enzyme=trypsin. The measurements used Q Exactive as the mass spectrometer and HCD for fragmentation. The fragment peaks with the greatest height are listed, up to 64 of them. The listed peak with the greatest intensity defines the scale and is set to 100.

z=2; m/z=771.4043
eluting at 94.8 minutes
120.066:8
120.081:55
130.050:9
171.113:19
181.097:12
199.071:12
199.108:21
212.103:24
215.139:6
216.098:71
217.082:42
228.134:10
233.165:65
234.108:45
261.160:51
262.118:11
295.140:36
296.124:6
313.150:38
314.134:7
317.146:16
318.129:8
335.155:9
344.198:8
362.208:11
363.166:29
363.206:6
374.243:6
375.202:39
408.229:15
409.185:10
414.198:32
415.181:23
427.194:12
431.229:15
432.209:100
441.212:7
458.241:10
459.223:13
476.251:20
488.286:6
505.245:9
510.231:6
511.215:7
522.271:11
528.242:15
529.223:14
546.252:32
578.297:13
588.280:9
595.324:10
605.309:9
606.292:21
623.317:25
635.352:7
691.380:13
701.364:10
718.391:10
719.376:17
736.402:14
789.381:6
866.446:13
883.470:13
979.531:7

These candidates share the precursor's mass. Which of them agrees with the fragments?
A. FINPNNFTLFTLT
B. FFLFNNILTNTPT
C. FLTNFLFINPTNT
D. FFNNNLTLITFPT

C fits best. Matched fragment ions of the b and y series: 3 for A, 4 for B, 11 for C and 3 for D.

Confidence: firm
Peak labels:
120.07: y1
120.08: immonium F
171.11: PT-CO internal
181.10: PT-H2O internal
199.11: PT internal
212.10: NP internal
215.14: LT internal
216.10: y2-H2O
217.08: y2-NH3
228.13: IN internal
233.17: a2
234.11: y2
261.16: b2
262.12: NF internal
295.14: NPT-H2O internal
313.15: NPT internal
317.15: y3-H2O
318.13: y3-NH3
335.16: y3
344.20: b3-H2O
362.21: b3
363.17: TNF internal
374.24: LFI internal
375.20: NFL internal
408.23: FLF internal
414.20: y4-H2O
415.18: y4-NH3
427.19: NPTN internal
432.21: y4
458.24: b4-H2O
459.22: b4-NH3
476.25: b4
488.29: LFIN internal
522.27: NFLF internal
528.24: y5-H2O
529.22: y5-NH3
546.25: y5
595.32: a5
605.31: b5-H2O
606.29: b5-NH3
623.32: b5
718.39: b6-H2O
719.38: b6-NH3
736.40: b6
789.38: y7-NH3
866.45: b7-NH3
883.47: b7
979.53: b8-NH3